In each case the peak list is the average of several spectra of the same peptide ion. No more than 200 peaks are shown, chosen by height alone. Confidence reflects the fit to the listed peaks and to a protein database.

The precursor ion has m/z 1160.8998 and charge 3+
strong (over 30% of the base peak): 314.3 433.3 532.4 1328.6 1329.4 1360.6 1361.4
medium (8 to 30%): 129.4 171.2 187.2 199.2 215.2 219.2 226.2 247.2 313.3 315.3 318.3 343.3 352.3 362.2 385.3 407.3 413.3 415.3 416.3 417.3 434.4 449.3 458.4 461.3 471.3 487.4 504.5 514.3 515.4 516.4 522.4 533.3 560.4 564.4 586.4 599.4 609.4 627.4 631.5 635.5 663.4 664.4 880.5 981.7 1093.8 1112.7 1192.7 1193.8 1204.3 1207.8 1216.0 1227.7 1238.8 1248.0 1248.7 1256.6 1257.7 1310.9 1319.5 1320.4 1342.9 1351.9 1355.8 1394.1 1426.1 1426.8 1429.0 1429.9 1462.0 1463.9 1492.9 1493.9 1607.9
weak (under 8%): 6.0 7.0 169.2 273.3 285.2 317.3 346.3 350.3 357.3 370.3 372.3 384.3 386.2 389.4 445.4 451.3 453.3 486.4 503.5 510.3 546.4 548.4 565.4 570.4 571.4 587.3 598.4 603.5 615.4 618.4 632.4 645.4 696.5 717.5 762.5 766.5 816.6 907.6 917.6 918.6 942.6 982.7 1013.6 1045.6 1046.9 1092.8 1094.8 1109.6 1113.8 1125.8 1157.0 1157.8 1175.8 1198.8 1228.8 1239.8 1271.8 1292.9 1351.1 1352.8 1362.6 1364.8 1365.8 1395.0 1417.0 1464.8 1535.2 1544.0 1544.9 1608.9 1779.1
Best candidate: VVDVFAMPQSGTGVSVEAVDHVFQTNMLDM[Oxidation]LK - 99%
Formula: C152H242N38O49S3; Theoretical neutral mass: 3479.6775 Da; Explained intensity: 33%; Stretches of unproven order: P8-Q9, T12-V19, M30-K32
Ions assigned: a2 (171.2); b2 (199.2); b3 (314.3); y5(2+) (318.3); a4 (385.3); y3 (407.3); b4 (413.3); y4 (522.4); a5 (532.4); b5 (560.4); y5-17 (618.4); b6 (631.5); b6 13C (632.4); y5 (635.5); b7 (762.5); y6 (766.5); y7 (880.5); y8 (981.7); y8 13C (982.7); y9 (1109.6); y21(2+) (1175.8); y22(2+) (1204.3); y23-18(2+) or y10-18 (1238.8); y23(2+) (1248.0); y10 (1256.6); y10 13C (1257.7); y11 (1355.8); y25(2+) (1360.6); y26(2+) (1426.1); y12 (1492.9); y12 13C (1493.9); y13 (1607.9); y13 13C (1608.9)

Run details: The biological material was derived from Zea mays. These are HCD spectra. Fragment m/z values are accurate only to about 0.5.